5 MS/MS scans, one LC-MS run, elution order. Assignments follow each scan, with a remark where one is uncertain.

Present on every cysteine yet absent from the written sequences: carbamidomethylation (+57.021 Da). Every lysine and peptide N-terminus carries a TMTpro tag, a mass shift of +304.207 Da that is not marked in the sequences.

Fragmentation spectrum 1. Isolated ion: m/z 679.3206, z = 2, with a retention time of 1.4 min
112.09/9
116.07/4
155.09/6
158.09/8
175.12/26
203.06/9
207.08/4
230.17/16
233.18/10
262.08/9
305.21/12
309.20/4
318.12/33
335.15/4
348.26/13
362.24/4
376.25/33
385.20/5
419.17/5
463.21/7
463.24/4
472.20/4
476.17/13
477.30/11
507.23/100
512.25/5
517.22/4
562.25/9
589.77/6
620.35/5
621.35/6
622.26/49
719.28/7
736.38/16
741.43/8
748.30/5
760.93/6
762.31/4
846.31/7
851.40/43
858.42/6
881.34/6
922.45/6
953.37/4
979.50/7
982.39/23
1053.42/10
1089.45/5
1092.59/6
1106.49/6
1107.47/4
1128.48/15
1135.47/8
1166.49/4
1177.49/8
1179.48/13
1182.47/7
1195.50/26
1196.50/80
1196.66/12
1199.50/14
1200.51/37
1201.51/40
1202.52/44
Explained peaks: 175.12 -> y1+, 335.15 -> y2+, 507.23 -> y4+, 622.26 -> y5+, 881.34 -> y8+, 982.39 -> y9+, 376.25 -> b1+, 477.30 -> b2+, 621.35 -> b4+, 736.38 -> b5+, 851.40 -> b6+, 922.45 -> b7+, 158.09 -> y1-NH3+, 318.12 -> y2-NH3+, 419.17 -> y3-NH3+, 719.28 -> y6-H2O+, 348.26 -> a1+, 262.08 -> internal TC, 112.09 -> imm R-NH3, 305.21 -> intact tag
Rank 1: ATGSDDATCR
Match confidence: firm

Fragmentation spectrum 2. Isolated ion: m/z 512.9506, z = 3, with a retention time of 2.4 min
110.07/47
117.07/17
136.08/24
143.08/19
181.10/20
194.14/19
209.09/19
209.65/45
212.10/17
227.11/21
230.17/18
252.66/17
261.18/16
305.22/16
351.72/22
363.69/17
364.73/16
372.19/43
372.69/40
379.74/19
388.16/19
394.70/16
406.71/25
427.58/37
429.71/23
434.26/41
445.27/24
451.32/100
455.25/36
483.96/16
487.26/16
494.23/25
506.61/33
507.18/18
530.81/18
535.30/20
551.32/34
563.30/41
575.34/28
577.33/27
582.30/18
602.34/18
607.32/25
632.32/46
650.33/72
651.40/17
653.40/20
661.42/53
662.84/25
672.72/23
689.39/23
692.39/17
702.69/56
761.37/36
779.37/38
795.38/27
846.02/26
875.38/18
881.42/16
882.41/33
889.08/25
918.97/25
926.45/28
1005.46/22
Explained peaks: none
Rank 1: no peptide assigned

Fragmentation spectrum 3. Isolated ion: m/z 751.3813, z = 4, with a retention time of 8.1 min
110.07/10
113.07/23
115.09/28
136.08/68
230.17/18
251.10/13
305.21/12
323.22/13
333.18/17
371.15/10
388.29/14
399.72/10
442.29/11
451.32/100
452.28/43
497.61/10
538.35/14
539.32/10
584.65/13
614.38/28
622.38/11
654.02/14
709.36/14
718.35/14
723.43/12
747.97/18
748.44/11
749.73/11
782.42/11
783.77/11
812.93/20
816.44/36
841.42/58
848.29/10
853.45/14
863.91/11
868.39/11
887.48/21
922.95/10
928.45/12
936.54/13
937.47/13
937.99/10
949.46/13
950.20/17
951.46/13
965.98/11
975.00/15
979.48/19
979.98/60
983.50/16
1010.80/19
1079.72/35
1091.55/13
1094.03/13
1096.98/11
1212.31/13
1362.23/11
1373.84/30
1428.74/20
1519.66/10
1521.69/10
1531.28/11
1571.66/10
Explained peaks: 451.32 -> y1+, 614.38 -> y2+, 816.44 -> y4+, 887.48 -> y5+, 452.28 -> b1+, 539.32 -> b2+, 782.42 -> b4+, 853.45 -> b5+, 841.42 -> b13++, 922.95 -> b14++, 951.46 -> b15++, 979.98 -> b16++, 399.72 -> y4-H2O++, 136.08 -> imm Y, 305.21 -> intact tag
Rank 1: FSWGAEGQRPGFGYGGRASDYK isolated at M+1
Match confidence: fair
Competing matches: FSWGAEGQ[+0.9840]RPGFGYGGRASDYK (speculative)
The extra dalton could be deamidation or an isotope peak.

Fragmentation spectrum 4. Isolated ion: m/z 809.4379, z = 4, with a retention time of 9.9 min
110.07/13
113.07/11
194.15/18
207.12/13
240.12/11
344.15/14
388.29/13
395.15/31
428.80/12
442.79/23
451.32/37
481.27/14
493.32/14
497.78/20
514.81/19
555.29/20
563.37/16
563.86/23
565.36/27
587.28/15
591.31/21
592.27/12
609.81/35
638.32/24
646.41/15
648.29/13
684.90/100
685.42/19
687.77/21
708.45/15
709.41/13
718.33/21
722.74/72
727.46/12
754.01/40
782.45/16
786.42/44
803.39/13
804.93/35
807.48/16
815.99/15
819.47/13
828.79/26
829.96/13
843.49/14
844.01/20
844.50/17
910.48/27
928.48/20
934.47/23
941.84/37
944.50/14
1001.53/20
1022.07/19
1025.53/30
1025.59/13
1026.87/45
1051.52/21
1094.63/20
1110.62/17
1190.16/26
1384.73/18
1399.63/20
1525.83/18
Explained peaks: 451.32 -> y1+, 565.36 -> y2+, 910.48 -> y5+, 638.32 -> y8++, 718.33 -> y9++, 803.39 -> y11++, 442.79 -> b2++, 563.37 -> b4++, 684.90 -> b6++, 843.49 -> b9++, 804.93 -> p-NH3++++, 110.07 -> imm H, 563.86 -> b4++ isotope
Rank 1: KFIQENIFGICPHMTEDNK isolated at M+1
Match confidence: firm

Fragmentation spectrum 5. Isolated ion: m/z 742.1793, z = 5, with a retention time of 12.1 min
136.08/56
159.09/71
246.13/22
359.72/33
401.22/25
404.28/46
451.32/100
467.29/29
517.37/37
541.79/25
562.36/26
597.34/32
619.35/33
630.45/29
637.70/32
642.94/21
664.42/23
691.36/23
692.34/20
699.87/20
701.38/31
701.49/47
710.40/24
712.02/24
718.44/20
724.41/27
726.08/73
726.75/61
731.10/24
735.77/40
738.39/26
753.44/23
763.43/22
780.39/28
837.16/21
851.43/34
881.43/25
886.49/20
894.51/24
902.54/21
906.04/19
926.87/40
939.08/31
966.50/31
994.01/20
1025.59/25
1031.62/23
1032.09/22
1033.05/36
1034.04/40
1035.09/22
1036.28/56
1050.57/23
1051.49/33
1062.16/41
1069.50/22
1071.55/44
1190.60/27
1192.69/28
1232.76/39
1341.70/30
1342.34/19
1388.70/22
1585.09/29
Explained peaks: 451.32 -> y1+, 404.28 -> b1+, 517.37 -> b2+, 630.45 -> b3+, 701.49 -> b4+, 562.36 -> y2-NH3+, 136.08 -> imm Y
Rank 1: VILALGDYM[+15.9949]GATCHACIGGTNVRNEMQK isolated at M+3
Match confidence: speculative
Competing matches: VILALGDYMGATCHACIGGTNVRNEM[+15.9949]QK isolated at M+3 (speculative)
Localization is not certain.

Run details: Material from Homo sapiens was analysed. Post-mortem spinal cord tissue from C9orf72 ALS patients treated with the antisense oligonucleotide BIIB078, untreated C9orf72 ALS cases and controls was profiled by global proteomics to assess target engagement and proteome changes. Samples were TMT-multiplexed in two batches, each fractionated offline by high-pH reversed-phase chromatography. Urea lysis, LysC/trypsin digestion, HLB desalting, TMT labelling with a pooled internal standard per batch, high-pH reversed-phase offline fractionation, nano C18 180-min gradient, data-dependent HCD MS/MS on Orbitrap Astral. Recorded for this sample: run type: fraction series; material: spinal cord tissue; extract: high-pH reversed-phase peptide fraction; fraction: 23. Peptides were produced with trypsin as the protease. MS2 spectra: HCD, acquired on Orbitrap Astral.